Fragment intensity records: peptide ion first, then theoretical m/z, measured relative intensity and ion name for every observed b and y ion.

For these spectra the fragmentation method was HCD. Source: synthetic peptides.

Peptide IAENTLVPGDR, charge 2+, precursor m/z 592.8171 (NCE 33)
175.119; 17 y1 | 185.128; 27 b2 | 314.171; 7 b3 | 347.167; 2 y3 | 444.220; 100 y4 | 529.262; 5 b5 |
543.289; 39 y5 | 642.346; 2 b6 | 656.373; 29 y6 | 741.414; 1 b7 | 757.420; 18 y7 | 871.463; 22 y8 |
1000.506; 15 y9 | 1071.543; 9 y10

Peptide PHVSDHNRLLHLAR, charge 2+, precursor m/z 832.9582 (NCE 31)
175.119; 25 y1 | 235.119; 27 b2 | 246.156; 4 y2 | 334.187; 5 b3 | 496.299; 5 y4 | 536.246; 23 b5 |
565.339; 100 y9++ | 585.312; 2 b10++ | 609.383; 4 y5 | 622.852; 3 y10++ | 653.842; 13 b11++ | 666.368; 5 y11++ |
710.384; 9 b12++ | 715.902; 5 y12++ | 722.467; 5 y6 | 745.902; 7 b13++ | 784.432; 5 y13++ | 787.348; 3 b7 |
943.449; 4 b8 | 1056.533; 3 b9 | 1129.670; 18 y9 | 1169.617; 6 b10 | 1306.676; 3 b11 | 1490.797; 10 b13

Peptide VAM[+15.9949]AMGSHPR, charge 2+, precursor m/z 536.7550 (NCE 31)
171.113; 23 b2 | 175.119; 4 y1 | 272.172; 48 y2 | 318.148; 28 b3 | 378.185; 6 y7++ | 389.185; 15 b4 |
409.231; 11 y3 | 449.699; 4 b9++ | 451.702; 53 y8++ | 487.221; 49 y9++ | 496.263; 13 y4 | 553.284; 82 y5 |
684.325; 72 y6 | 755.362; 100 y7 | 801.338; 7 b8 | 902.397; 23 y8 | 973.434; 6 y9

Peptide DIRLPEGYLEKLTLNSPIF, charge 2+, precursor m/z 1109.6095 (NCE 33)
166.086; 4 y1 | 229.118; 3 b2 | 279.170; 15 y2 | 376.223; 100 y3 | 385.219; 27 b3 | 463.255; 34 y4 |
498.303; 26 b4 | 577.298; 5 y5 | 593.809; 3 b10++ | 595.356; 3 b5 | 657.856; 5 b11++ | 690.382; 4 y6 |
714.398; 15 b12++ | 724.399; 26 b6 | 764.922; 12 b13++ | 781.420; 8 b7 | 791.430; 9 y7 | 821.464; 9 b14++ |
878.486; 11 b15++ | 904.514; 13 y8 | 917.503; 4 y16++ | 922.002; 14 b16++ | 944.484; 23 b8 | 970.528; 10 b17++ |
995.554; 3 y17++ | 1027.070; 14 b18++ | 1032.609; 7 y9 | 1052.096; 12 y18++ | 1057.568; 27 b9 | 1161.651; 2 y10 |
1186.610; 41 b10 | 1314.705; 12 b11 | 1427.789; 8 b12

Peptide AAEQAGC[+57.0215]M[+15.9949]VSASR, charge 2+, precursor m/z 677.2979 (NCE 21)
143.081; 10 b2 | 175.119; 8 y1 | 262.151; 19 y2 | 272.124; 14 b3 | 333.188; 18 y3 | 400.183; 26 b4 |
420.220; 40 y4 | 442.192; 1 y8++ | 471.220; 47 b5 | 477.710; 4 y9++ | 519.289; 11 y5 | 528.241; 7 b6 |
541.740; 40 y10++ | 606.261; 46 y11++ | 641.779; 7 y12++ | 666.324; 12 y6 | 688.272; 6 b7 | 826.355; 19 y7 |
835.307; 5 b8 | 883.376; 100 y8 | 934.376; 18 b9 | 954.413; 56 y9 | 1021.408; 9 b10 | 1082.472; 14 y10 |
1092.445; 8 b11 | 1179.477; 3 b12 | 1211.514; 2 y11

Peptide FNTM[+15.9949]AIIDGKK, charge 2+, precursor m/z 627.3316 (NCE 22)
147.113; 24 y1 | 262.119; 68 b2 | 275.208; 5 y2 | 332.229; 43 y3 | 363.166; 20 b3 | 447.256; 35 y4 |
496.776; 100 y9++ | 510.202; 11 b4 | 553.797; 52 y10++ | 560.340; 42 y5 | 581.239; 16 b5 | 673.424; 26 y6 |
694.323; 20 b6 | 744.461; 42 y7 | 807.407; 10 b7 | 891.497; 31 y8 | 922.434; 18 b8 | 979.455; 3 b9 |
992.544; 80 y9 | 1106.587; 5 y10 | 1107.550; 9 b10

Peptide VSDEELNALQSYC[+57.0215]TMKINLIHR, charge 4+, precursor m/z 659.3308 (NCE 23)
175.119; 3 y1 | 187.108; 13 b2 | 429.234; 3 y10+++ | 512.599; 5 y12+++ | 555.285; 13 y13+++ | 560.220; 9 b5 |
563.332; 5 y9++ | 592.980; 9 y14+++ | 616.659; 5 y15+++ | 643.347; 28 y10++ | 654.673; 6 y16+++ | 673.304; 7 b6 |
692.368; 8 y17+++ | 724.879; 23 y11++ | 735.382; 9 y18+++ | 768.395; 72 y12++ | 778.396; 10 y19+++ | 787.347; 11 b7 |
816.739; 28 y20+++ | 832.424; 100 y13++ | 845.749; 28 y21+++ | 858.384; 31 b8 | 888.966; 22 y14++ | 924.485; 14 y15++ |
971.468; 7 b9 | 981.506; 11 y16++ | 1038.048; 4 y17++ | 1102.569; 4 y18++